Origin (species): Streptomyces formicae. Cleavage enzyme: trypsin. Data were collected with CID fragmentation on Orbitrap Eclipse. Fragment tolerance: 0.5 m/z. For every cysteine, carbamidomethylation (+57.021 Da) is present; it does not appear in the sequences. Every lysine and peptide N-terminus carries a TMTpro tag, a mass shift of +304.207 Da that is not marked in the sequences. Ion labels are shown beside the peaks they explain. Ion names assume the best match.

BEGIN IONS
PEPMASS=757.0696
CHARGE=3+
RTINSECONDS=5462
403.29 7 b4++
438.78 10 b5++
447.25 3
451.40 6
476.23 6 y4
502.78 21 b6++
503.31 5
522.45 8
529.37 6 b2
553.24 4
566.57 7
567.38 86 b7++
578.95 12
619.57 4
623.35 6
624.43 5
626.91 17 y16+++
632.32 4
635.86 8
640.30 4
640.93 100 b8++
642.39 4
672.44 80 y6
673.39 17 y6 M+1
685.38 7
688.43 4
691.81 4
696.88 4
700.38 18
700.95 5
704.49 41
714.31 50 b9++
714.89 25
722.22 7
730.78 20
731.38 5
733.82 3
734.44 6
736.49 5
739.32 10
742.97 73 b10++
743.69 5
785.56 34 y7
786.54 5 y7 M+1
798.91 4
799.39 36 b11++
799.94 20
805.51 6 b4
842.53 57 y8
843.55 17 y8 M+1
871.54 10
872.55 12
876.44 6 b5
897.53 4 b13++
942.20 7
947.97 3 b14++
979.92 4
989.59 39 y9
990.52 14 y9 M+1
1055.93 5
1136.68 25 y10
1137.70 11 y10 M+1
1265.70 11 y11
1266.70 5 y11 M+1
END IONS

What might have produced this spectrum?
SHFEAQEFFGLPVTSLR (very strong, 99%)

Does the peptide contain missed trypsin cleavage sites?
No missed sites.

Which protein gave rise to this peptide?
NG,NG-dimethylarginine dimethylaminohydrolase 1 (KY5_4570, A0A291QDC9), residues 154 to 170.

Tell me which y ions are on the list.
y4, y6, y7, y8, y9, y10, y11 and y16.

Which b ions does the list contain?
b2, b4, b5, b6, b7, b8, b9, b10, b11, b13 and b14.